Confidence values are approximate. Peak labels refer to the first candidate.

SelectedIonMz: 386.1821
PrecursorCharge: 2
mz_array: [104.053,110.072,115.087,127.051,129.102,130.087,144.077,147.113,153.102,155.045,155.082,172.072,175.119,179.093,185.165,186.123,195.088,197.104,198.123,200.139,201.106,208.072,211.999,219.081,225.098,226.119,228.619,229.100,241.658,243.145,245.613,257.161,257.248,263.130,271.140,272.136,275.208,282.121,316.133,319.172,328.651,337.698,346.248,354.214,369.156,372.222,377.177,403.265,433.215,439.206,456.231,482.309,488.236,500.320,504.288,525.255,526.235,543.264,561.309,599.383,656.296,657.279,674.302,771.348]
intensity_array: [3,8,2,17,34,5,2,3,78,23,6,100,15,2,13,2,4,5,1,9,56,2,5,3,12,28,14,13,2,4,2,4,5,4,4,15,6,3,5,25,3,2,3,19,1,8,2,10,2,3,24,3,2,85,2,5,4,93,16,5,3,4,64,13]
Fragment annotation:
ion	m/z
y1+ +R	175.12
y3+ +GS	319.17
y4+ +H	456.23
y4++	228.62
y5+ +S	543.26
y5++	272.14
y6+ +M	674.30
b2+ +PM	229.10
b3+ +S	316.13
y4-NH3+	439.21
y5-H2O+	525.26
y5-NH3+	526.24
y5-H2O++	263.13
y6-H2O+	656.30
y6-NH3+	657.28
y6-H2O++	328.65
a2+	201.11
parent-H2O++	377.18
internal SHG	282.12
Imm-M	104.05
Imm-H	110.07
Candidates, best first:
1. PMSHGSR (confidence 98%)
Molecular formula: C30H50N12O10S
Calculated monoisotopic mass: 770.3494 Da
Mass error: +0.4 ppm
Matched intensity: 40%
Bond coverage: 5 of 6
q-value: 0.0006
Protein match: Large ribosomal subunit protein uL3 (rplC, P42920)
Species: Bacillus subtilis
Cleavage: one end was not made by the enzyme

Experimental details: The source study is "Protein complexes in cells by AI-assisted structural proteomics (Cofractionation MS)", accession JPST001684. Species of origin: Bacillus subtilis subsp. subtilis str. 168. Experimental condition: strain: 168. Proteolytic enzyme: trypsin. What were the spectra measured on? Q Exactive.